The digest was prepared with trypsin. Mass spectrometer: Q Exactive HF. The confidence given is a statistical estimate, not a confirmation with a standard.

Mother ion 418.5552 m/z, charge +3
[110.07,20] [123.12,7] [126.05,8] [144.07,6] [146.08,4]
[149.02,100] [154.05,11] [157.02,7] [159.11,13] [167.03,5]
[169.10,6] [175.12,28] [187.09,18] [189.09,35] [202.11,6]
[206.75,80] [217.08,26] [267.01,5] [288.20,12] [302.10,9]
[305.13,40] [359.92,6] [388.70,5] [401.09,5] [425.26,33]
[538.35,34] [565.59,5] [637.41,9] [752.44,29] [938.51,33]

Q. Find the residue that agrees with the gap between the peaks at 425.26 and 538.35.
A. A difference of 113.09 is observed; it matches leucine or isoleucine (L/I), residue mass 113.08.

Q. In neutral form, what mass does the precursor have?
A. 1252.644 Da, found by subtracting 1.00728 from the m/z and multiplying the difference by 3.

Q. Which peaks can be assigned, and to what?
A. 175.12 y1, 288.20 y2, 425.26 y3, 538.35 y4, 637.41 y5, 752.44 y6, 938.51 y8, 169.10 b2-H2O, 159.11 a2, 302.10 internal-GED, 110.07 imm H

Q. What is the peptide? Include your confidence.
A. VSEGEDVIHLR (99%)

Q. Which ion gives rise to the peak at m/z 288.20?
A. For m/z 288.20, the assignment is y2: the last 2 residues (LR), charge 1+.

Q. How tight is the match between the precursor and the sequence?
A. m/z (calc) = 418.5543; error = +2.1 ppm.

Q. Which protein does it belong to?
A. RNA-binding protein (PF1913, Q8TZS1), residues 121 to 131 (other genes whose proteins hold it: 1).